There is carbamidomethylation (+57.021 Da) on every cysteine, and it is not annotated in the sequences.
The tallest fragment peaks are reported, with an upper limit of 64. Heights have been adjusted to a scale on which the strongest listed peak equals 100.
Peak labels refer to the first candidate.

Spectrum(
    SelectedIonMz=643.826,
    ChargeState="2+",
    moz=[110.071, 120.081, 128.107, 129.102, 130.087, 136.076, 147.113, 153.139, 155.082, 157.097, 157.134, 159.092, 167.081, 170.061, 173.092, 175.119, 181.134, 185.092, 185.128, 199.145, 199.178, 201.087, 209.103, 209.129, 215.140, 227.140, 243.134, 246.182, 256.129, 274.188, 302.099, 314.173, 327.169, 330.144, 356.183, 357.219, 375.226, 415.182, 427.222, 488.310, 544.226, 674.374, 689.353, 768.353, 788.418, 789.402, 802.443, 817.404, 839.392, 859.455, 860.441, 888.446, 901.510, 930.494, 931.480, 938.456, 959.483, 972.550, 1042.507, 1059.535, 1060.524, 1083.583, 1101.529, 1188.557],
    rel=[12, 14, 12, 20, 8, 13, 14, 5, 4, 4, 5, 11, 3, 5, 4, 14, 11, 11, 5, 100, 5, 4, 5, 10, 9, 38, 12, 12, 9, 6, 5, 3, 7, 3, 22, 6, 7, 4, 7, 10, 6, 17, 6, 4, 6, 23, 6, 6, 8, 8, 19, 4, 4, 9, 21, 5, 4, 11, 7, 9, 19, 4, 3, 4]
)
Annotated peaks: 147.113 [y1]; 860.441 [y8]; 931.480 [y9]; 1060.524 [y10]; 227.140 [b2]; 356.183 [b3]; 427.222 [b4]; 129.102 [y1-H2O]; 130.087 [y1-NH3]; 1042.507 [y10-H2O]; 209.129 [b2-H2O]; 199.145 [a2]; 314.173 [int IEA]
Assignment: (+26)-SIEASVDVSEPK, probability 0.35
Neutral mass: 1285.637 Da

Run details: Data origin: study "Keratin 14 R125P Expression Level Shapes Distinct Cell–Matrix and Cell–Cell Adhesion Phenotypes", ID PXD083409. The origin of the sample is Homo sapiens. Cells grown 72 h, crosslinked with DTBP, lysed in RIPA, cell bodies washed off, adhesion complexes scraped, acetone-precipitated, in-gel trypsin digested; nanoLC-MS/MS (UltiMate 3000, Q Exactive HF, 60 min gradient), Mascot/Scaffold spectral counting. Experimental condition: material: integrin adhesion complexes from keratinocytes; time: 72 h culture; extract: DTBP-crosslinked integrin adhesion complex isolation, in-gel trypsin digestion. Peptides were produced with trypsin as the protease. Acquired on Q Exactive HF.